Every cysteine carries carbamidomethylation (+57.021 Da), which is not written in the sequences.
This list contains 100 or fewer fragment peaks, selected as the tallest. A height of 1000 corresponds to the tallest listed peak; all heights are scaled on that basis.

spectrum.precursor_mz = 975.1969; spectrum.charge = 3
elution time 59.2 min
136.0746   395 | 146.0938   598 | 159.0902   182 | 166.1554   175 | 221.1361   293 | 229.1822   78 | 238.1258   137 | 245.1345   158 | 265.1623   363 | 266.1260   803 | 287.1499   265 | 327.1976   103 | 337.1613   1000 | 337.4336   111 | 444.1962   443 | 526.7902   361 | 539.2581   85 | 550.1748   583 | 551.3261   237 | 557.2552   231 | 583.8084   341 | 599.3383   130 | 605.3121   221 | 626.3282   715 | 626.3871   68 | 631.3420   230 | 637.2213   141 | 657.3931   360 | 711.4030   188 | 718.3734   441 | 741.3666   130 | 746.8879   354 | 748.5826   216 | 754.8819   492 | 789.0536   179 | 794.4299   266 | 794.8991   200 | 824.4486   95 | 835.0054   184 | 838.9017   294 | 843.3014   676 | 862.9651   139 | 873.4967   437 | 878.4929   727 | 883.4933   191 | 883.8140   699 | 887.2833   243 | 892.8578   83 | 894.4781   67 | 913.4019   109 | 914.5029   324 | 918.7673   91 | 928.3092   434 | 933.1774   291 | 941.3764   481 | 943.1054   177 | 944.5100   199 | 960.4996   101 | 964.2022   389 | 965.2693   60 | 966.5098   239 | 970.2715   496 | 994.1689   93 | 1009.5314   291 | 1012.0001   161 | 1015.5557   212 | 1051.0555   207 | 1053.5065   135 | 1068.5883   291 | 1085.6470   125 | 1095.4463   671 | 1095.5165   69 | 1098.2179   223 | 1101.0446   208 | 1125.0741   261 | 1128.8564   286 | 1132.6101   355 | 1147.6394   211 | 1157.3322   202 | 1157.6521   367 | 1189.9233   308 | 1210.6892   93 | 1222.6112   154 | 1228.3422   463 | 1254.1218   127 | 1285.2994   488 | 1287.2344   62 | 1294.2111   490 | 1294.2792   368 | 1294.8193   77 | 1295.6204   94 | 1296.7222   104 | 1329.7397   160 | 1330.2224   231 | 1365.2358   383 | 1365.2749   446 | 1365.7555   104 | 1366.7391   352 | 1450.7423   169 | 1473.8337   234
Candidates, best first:
1. GHAAPILYAVWAEAGFLAEAELLNLRK, probability 90%
Mods: none
Chemical formula: C137H211N35O36
Calculated mass: 2922.5756 Da
Precursor neutral mass: 2922.569 Da
Order not fixed by the main ion series: G1-H2, P5-L7, V10-A14, G15-A18, E19-K27
Peak assignments: 136.0746 imm Y, 159.0902 imm W, 238.1258 a3, 266.1260 b3, 337.1613 b4, 626.3871 y5-NH3, 894.4781 b9, 1015.5557 y18^2, 1051.0555 y19^2, 1068.5883 y9-NH3, 1085.6470 y9, 1132.6101 y20^2, 1294.2111 y23^2, 1329.7397 y24^2, 1365.2358 y25^2, 1450.7423 b14, 1473.8337 y13

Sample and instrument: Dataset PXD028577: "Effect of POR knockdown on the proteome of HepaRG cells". Taxon: Homo sapiens. Conditions of this sample: strain: HepaRG; material: differentiated HepaRG cells. Digestion of the proteins employed trypsin. Source instrument: 6550 iFunnel Q-TOF LC/MS.